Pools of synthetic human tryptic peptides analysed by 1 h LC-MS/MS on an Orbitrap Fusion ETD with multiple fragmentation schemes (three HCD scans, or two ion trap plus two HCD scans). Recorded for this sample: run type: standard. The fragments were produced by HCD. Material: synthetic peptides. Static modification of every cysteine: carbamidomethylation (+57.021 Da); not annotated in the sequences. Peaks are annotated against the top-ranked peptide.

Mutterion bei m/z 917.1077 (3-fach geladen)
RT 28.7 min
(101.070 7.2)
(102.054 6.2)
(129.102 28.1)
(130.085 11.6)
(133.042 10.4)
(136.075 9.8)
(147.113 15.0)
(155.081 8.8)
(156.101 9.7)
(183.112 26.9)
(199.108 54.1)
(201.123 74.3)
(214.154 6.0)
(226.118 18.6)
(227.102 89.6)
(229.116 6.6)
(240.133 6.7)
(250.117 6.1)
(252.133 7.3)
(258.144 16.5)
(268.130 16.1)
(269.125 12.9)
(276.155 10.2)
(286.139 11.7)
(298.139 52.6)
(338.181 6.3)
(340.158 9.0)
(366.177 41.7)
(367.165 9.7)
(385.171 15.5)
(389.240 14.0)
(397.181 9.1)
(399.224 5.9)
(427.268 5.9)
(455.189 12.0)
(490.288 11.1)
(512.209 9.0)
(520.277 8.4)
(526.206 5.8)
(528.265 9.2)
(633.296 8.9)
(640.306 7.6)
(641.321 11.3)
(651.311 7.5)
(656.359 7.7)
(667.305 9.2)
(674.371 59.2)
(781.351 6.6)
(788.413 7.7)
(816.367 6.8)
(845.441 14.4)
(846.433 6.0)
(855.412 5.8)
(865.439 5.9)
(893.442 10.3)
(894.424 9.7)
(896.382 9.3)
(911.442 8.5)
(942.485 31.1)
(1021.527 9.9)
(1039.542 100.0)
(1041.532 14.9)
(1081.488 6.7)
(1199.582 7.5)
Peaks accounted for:
101.070  immonium Q
102.054  a1
129.102  y1-H2O
130.085  y1-NH3
133.042  immonium C(cam)
147.113  y1
201.123  a2
229.116  b2
252.133  int PPG
258.144  y2-H2O
268.130  int PST-H2O
269.125  int PGN
276.155  y2
286.139  int PST
298.139  int PEA
366.177  int PPGN
385.171  int PEAS
389.240  y3
397.181  int GPQN
399.224  int PSTL
427.268  int GKQL
455.189  int PQND
490.288  y4
512.209  int PQNDG
520.277  y10^2+
528.265  int PSTLE
640.306  int PQNDGK
656.359  y6-H2O
674.371  y6
788.413  y7
845.441  y8
911.442  precursor-NH3^3+
942.485  y9
1021.527  y10-H2O
1039.542  y10
1199.582  y11
Candidate peptides:
1. EVPEASGPQNDGKQLCPPGNPSTLEK - 90%
Theoretical neutral mass: 2748.3025 Da
Precursor mass error: -0.4 ppm
Backbone bonds with an ion: 11 of 25
Neutral mass: 2748.301 Da